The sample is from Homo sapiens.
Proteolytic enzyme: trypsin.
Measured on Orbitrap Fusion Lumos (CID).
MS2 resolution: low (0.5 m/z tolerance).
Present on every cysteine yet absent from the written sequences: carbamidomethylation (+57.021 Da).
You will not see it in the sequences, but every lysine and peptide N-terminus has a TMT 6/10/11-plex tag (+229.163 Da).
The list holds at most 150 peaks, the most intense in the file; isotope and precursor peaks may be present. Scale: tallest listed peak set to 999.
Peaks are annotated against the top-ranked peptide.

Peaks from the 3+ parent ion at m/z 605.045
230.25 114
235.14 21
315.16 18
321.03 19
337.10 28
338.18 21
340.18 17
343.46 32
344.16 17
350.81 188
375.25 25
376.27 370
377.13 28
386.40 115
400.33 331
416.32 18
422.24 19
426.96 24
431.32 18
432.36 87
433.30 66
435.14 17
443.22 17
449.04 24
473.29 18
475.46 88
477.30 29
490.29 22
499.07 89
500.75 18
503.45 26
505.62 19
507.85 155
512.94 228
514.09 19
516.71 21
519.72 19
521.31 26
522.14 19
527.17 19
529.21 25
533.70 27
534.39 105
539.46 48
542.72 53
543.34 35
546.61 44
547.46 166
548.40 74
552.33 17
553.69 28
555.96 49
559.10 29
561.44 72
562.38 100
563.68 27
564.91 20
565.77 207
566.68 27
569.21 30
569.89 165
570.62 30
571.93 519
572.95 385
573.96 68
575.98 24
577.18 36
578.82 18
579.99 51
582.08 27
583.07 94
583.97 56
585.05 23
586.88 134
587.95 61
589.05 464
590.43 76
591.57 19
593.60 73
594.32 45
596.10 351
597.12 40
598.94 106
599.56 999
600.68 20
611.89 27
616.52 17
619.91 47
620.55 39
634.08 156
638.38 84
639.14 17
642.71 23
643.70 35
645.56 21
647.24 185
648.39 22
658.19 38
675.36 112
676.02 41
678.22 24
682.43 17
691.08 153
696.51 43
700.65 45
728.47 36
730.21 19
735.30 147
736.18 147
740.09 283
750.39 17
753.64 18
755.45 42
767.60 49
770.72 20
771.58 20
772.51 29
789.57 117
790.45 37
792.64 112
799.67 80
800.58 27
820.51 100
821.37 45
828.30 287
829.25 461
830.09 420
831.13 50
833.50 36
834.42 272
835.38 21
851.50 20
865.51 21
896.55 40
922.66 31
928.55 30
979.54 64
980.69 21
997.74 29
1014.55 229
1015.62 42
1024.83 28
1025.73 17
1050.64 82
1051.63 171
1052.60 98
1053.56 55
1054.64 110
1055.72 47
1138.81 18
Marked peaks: 350.81 [b2++], 376.27 [y1], 377.13 [y1 isotope], 400.33 [b3++], 507.85 [y7++], 512.94 [b5++], 547.46 [y3], 548.40 [y3 isotope], 569.89 [b6++], 634.08 [b7++], 675.36 [y4], 691.08 [b8++], 700.65 [b2], 789.57 [y5], 790.45 [y5 isotope], 799.67 [b3], 800.58 [b3 isotope], 896.55 [b4], 1014.55 [y7], 1015.62 [y7 isotope], 1024.83 [b5], 1025.73 [b5 isotope]
Ranking:
1. IKVPQNQNGK (99%)
PTMs: only the fixed ones
Elemental formula: C72[13C]12H144N19[15N]3O21
Monoisotopic mass: 1812.1190 Da
Matched intensity: 22%
Backbone bonds with an ion: 8 of 9
Taxon: Homo sapiens
Order not fixed by the main ion series: I1-K2